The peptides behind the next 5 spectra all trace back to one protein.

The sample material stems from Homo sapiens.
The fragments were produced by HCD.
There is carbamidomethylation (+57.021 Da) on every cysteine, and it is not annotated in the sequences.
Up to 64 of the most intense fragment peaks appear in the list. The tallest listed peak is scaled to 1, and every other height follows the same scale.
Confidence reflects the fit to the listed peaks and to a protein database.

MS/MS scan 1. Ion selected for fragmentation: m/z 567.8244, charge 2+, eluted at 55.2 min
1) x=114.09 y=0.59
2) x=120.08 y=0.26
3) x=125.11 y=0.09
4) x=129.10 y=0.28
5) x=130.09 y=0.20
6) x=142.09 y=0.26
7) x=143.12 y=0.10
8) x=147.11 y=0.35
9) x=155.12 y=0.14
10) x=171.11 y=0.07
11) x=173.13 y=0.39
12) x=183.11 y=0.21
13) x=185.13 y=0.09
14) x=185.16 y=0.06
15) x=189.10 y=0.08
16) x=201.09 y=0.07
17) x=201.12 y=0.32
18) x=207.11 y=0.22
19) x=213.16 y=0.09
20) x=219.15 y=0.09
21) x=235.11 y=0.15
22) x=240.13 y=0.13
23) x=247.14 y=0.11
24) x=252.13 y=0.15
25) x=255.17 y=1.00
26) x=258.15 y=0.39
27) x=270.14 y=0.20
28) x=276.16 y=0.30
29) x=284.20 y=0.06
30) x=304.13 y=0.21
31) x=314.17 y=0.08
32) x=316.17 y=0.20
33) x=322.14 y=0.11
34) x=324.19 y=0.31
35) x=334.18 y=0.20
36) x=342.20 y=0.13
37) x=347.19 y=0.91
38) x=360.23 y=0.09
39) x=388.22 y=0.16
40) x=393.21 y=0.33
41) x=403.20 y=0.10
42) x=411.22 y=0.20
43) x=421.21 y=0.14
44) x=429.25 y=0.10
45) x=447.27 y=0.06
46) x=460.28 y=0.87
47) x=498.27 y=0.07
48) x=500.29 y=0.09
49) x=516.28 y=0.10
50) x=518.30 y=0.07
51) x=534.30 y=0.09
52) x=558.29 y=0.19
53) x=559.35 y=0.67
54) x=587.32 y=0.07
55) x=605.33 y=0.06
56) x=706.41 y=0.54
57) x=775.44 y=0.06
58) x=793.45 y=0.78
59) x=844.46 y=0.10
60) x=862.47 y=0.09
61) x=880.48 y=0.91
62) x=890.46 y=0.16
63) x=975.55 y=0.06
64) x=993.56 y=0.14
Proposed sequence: [Acetyl]-VLSSFVLAEK
Reliability: almost certain
Peak assignments: 255.17 -> b2, 880.48 -> y8, 347.19 -> y3, 460.28 -> y4, 793.45 -> y7, 559.35 -> y5, 114.09 -> a1, 706.41 -> y6, 173.13 -> internal LS-CO, 258.15 -> y2-H2O, 147.11 -> y1, 201.12 -> internal LS, 324.19 -> b3-H2O, 276.16 -> y2, 129.10 -> y1-H2O, 142.09 -> b1, 120.08 -> Imm-F, 207.11 -> internal SF-CO, 304.13 -> internal SSF-H2O, 183.11 -> internal LS-H2O, 130.09 -> y1-NH3, 411.22 -> b4-H2O, 334.18 -> internal SFV, 316.17 -> internal SFV-H2O, 558.29 -> b5-H2O, 388.22 -> y7-H2O^2, 235.11 -> internal SF, 421.21 -> internal SSFV, 993.56 -> y9, 342.20 -> b3, 322.14 -> internal SSF, 247.14 -> internal FV, 185.13 -> internal LA, 219.15 -> internal FV-CO, 360.23 -> internal FVL, 862.47 -> y8-H2O, 213.16 -> internal VL, 314.17 -> internal LAE, 201.09 -> internal AE, 775.44 -> y7-H2O, 284.20 -> internal VLA, 975.55 -> y9-H2O, 185.16 -> internal VL-CO

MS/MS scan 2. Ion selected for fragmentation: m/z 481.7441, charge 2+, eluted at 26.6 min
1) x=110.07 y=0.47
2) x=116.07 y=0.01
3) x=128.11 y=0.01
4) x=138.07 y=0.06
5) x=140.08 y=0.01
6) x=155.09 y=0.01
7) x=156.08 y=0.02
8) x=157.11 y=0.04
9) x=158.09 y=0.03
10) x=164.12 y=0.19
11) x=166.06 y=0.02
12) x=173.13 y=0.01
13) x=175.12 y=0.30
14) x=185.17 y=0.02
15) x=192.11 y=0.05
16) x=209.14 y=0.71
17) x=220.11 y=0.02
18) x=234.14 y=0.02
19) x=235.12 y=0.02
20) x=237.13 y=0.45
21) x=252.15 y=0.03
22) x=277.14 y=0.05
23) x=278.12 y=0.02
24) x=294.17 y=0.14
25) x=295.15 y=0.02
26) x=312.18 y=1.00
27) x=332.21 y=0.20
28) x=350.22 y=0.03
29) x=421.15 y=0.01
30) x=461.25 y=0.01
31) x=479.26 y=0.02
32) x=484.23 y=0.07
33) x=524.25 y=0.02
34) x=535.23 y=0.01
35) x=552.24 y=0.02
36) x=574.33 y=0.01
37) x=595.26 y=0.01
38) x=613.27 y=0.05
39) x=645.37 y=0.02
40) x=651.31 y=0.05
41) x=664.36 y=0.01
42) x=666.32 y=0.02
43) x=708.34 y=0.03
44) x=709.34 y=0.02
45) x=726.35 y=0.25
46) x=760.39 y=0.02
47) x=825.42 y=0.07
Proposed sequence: HVIEGDHR
Reliability: almost certain
Peak assignments: 312.18 -> y2, 209.14 -> a2, 110.07 -> Imm-H, 237.13 -> b2, 175.12 -> y1, 726.35 -> y6, 332.21 -> b3-H2O, 294.17 -> y2-H2O, 825.42 -> y7, 484.23 -> y4, 613.27 -> y5, 651.31 -> b6, 157.11 -> y1-H2O, 350.22 -> b3, 708.34 -> y6-H2O, 158.09 -> y1-NH3, 295.15 -> y2-NH3, 479.26 -> b4, 461.25 -> b4-H2O, 595.26 -> y5-H2O

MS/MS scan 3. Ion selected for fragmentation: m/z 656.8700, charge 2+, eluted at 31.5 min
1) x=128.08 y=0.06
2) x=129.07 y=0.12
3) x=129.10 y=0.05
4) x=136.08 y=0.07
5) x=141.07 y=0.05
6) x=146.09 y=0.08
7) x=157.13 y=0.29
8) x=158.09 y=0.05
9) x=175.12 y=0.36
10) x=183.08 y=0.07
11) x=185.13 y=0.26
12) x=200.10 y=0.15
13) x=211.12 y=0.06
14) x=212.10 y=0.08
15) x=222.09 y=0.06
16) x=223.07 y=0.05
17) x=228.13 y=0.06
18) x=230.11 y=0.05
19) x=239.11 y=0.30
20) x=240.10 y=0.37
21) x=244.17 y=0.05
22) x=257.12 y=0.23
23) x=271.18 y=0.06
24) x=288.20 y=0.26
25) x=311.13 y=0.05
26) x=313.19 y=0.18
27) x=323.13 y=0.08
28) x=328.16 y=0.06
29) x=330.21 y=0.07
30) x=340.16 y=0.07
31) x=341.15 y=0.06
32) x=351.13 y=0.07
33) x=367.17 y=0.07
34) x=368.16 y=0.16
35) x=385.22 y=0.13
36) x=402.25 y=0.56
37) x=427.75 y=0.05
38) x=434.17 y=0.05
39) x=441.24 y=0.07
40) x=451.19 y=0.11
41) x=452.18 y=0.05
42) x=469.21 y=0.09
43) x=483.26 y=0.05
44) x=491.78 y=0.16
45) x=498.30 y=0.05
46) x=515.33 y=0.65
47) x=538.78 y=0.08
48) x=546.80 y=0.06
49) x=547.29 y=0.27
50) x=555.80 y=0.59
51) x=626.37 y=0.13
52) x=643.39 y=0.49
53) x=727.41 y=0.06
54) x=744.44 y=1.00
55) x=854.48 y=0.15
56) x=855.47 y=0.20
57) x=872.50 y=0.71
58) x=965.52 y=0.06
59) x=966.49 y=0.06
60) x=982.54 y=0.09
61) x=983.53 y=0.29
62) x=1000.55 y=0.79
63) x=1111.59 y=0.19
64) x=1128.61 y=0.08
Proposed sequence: LAQQQTQLNLR
Reliability: almost certain
Peak assignments: 744.44 -> y6, 1000.55 -> y8, 872.50 -> y7, 515.33 -> y4, 555.80 -> y9-H2O^2, 402.25 -> y3, 643.39 -> y5, 175.12 -> y1, 983.53 -> y8-NH3, 157.13 -> a2, 288.20 -> y2, 185.13 -> b2, 257.12 -> internal QQ, 855.47 -> y7-NH3, 1111.59 -> y9-NH3, 313.19 -> b3, 491.78 -> y8-H2O^2, 854.48 -> y7-H2O, 200.10 -> internal AQ, 626.37 -> y5-NH3, 385.22 -> y3-NH3, 982.54 -> y8-H2O, 212.10 -> internal QT-H2O, 1128.61 -> y9, 441.24 -> b4, 328.16 -> internal AQQ, 727.41 -> y6-NH3, 271.18 -> y2-NH3, 228.13 -> internal LN, 158.09 -> y1-NH3, 427.75 -> y7-H2O^2, 498.30 -> y4-NH3, 230.11 -> internal QT

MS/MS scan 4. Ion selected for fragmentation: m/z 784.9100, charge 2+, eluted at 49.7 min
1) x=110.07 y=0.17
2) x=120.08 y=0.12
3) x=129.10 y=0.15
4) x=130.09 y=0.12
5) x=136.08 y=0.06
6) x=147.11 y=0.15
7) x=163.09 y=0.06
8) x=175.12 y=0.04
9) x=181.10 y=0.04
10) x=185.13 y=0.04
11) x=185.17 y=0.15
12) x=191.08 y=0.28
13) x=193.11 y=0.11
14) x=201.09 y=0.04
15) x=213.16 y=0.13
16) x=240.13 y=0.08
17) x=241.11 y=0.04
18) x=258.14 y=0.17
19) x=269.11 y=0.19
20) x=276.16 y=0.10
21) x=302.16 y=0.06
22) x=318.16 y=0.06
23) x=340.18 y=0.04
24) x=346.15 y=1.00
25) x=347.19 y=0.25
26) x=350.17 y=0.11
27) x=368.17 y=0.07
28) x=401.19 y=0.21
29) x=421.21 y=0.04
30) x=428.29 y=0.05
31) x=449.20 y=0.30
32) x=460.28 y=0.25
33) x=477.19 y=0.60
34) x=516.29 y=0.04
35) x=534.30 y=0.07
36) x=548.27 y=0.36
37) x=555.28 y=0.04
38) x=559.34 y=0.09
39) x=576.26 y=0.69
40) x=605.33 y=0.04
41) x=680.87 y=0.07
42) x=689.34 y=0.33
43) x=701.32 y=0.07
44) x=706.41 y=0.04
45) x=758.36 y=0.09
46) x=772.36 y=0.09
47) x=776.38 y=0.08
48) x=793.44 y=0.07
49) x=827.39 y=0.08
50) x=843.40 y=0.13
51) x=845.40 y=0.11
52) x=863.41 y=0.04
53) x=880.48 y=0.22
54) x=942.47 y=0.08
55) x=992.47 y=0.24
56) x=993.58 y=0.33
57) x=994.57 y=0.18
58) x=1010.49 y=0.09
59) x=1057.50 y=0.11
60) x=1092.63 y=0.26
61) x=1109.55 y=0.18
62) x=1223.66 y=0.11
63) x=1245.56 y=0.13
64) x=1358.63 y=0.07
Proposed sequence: [Gln->pyro-Glu]-QPHMVLSSFVLAEK
Reliability: almost certain
Peak assignments: 346.15 -> b3, 576.26 -> b5, 477.19 -> b4, 548.27 -> a5, 689.34 -> b6, 449.20 -> a4, 191.08 -> b2-H2O, 1092.63 -> y10, 460.28 -> y4, 347.19 -> y3, 992.47 -> b9-H2O, 880.48 -> y8, 269.11 -> internal HM, 1109.55 -> b10, 110.07 -> Imm-H, 258.14 -> y2-H2O, 129.10 -> y1-H2O, 147.11 -> y1, 185.17 -> internal VL-CO, 213.16 -> internal VL, 120.08 -> Imm-F, 130.09 -> y1-NH3, 845.40 -> b8-H2O, 1223.66 -> y11, 276.16 -> y2, 758.36 -> b7-H2O, 1010.49 -> b9, 559.34 -> y5, 776.38 -> b7, 793.44 -> y7, 368.17 -> internal HMV, 680.87 -> y12^2, 318.16 -> a3, 706.41 -> y6, 201.09 -> internal AE, 421.21 -> internal SSFV, 241.11 -> internal HM-CO, 181.10 -> a2, 555.28 -> b10^2, 863.41 -> b8, 185.13 -> internal LA

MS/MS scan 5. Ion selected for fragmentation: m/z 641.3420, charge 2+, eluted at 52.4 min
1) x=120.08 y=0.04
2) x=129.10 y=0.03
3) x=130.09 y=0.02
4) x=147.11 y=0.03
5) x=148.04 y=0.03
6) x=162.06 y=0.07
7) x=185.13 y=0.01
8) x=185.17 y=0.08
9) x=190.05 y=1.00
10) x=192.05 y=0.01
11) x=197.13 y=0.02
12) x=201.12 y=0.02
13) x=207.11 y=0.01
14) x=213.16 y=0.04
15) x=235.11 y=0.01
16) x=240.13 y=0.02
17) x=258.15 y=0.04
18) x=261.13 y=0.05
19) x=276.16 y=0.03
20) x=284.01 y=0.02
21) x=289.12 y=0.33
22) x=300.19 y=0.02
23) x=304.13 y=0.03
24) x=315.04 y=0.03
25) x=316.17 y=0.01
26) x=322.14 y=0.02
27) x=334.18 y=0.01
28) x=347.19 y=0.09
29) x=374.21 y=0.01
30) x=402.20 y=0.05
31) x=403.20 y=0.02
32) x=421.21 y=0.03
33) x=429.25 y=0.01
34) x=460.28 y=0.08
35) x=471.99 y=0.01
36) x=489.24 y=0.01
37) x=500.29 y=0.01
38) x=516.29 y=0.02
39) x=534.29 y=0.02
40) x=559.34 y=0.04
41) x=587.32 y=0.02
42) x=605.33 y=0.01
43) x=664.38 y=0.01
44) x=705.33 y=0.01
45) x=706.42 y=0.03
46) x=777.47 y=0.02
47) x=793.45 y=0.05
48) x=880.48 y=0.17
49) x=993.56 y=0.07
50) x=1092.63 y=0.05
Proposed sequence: [Acetyl]-M[Oxidation]VLSSFVLAEK
Reliability: almost certain
Peak assignments: 190.05 -> b1, 289.12 -> b2, 880.48 -> y8, 347.19 -> y3, 185.17 -> internal VL-CO, 460.28 -> y4, 993.56 -> y9, 162.06 -> a1, 261.13 -> a2, 402.20 -> b3, 793.45 -> y7, 1092.63 -> y10, 120.08 -> Imm-F, 258.15 -> y2-H2O, 559.34 -> y5, 213.16 -> internal VL, 147.11 -> y1, 129.10 -> y1-H2O, 304.13 -> internal SSF-H2O, 276.16 -> y2, 421.21 -> internal SSFV, 706.42 -> y6, 300.19 -> internal VLS, 130.09 -> y1-NH3, 201.12 -> internal LS, 322.14 -> internal SSF, 334.18 -> internal SFV, 207.11 -> internal SF-CO, 235.11 -> internal SF, 489.24 -> b4, 374.21 -> a3, 705.33 -> b6-H2O, 185.13 -> internal LA, 316.17 -> internal SFV-H2O

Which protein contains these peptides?
Fatty acid synthase (FASN, P49327).